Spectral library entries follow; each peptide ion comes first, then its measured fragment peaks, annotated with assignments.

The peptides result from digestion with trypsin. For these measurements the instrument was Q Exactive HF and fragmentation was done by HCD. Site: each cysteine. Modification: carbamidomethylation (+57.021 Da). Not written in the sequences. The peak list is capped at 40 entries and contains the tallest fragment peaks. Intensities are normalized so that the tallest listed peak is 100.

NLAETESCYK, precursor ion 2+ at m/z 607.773
102.056 / 3% (E immonium)
110.072 / 2%
115.087 / 3%
129.102 / 5% (y1-H2O+)
130.086 / 3% (y1-NH3+)
136.076 / 3% (Y immonium)
138.091 / 2%
141.102 / 5%
147.113 / 5% (y1+)
155.118 / 12%
157.134 / 2%
173.092 / 3% (internal AE-CO)
175.119 / 3%
183.113 / 15%
200.139 / 100% (a2+)
201.087 / 5% (internal AE)
211.108 / 6% (b2-NH3+)
224.103 / 3%
228.134 / 31% (b2+)
231.098 / 3% (internal ET)
240.135 / 5%
248.071 / 2% (internal SC)
281.161 / 3% (b3-H2O+)
282.145 / 5% (b3-NH3+)
296.106 / 3%
299.171 / 13% (b3+)
310.176 / 5% (y2+)
470.207 / 11% (y3+)
555.743 / 3%
557.239 / 16% (y4+)
668.269 / 2% (y5-H2O+)
686.281 / 8% (y5+)
727.326 / 3% (b7-H2O+)
769.318 / 2% (y6-H2O+)
787.330 / 25% (y6+)
898.361 / 7% (y7-H2O+)
916.371 / 23% (y7+)
969.399 / 4% (y8-H2O+)
987.409 / 56% (y8+)
1110.476 / 4%
Chance of being right: 0.99

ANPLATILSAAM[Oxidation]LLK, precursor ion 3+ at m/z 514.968
130.086 / 14% (y1-NH3+)
131.081 / 21%
141.065 / 42%
147.112 / 26% (y1+)
152.033 / 9%
169.060 / 49% (b2-NH3+)
183.148 / 55% (internal PL-CO)
186.086 / 45% (b2+)
211.143 / 35% (internal PL)
260.196 / 15% (y2+)
268.164 / 14%
282.180 / 40% (internal PLA)
365.216 / 51%
373.279 / 13% (y3+)
379.196 / 11% (b4-NH3+)
383.227 / 25% (internal PLAT)
396.223 / 15% (b4+)
426.233 / 11%
456.316 / 9% (y4-CH4SO+)
462.234 / 9%
467.258 / 13% (b5+)
478.299 / 23%
479.259 / 11%
490.229 / 16%
496.310 / 11% (internal PLATI)
520.314 / 14% (y4+)
527.352 / 20% (y5-CH4SO+)
533.269 / 15%
539.316 / 10%
550.296 / 32% (b6-H2O+)
551.285 / 11% (b6-NH3+)
568.304 / 18% (b6+)
591.349 / 35% (y5+)
598.388 / 18% (y6-CH4SO+)
662.387 / 39% (y6+)
685.421 / 62% (y7-CH4SO+)
749.419 / 100% (y7+)
798.505 / 21% (y8-CH4SO+)
862.504 / 25% (y8+)
1147.666 / 9% (y11+)
Chance of being right: 0.99